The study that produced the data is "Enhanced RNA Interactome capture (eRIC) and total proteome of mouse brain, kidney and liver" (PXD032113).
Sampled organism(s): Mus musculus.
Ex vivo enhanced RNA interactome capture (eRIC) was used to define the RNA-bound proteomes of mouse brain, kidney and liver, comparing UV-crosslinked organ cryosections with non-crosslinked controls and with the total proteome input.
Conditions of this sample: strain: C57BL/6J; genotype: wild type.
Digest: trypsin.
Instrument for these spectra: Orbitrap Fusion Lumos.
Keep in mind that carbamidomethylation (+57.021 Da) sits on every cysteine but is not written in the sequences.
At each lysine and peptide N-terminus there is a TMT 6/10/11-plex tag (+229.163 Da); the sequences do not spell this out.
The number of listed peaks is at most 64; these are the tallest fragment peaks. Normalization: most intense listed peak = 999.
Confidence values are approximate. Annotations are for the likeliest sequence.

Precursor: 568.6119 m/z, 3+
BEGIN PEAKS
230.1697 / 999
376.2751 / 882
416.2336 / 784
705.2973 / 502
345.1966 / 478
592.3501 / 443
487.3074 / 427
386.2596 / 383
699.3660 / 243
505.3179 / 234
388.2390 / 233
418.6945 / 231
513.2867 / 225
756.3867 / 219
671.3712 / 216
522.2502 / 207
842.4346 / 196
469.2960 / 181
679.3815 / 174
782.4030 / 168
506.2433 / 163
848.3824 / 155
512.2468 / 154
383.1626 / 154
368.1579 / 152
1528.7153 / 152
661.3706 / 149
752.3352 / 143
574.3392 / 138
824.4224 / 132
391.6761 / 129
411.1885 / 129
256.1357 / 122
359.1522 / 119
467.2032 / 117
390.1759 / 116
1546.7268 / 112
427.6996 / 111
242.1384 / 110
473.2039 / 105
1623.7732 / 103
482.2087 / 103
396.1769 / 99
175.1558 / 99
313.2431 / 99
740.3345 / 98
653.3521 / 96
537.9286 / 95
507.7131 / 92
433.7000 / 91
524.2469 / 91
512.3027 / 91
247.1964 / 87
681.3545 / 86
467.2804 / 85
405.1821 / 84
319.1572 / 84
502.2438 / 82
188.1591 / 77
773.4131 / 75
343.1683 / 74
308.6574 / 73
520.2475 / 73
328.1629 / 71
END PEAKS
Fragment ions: nothing assigned
Candidate sequences: none found
Observed mass: 1702.814 Da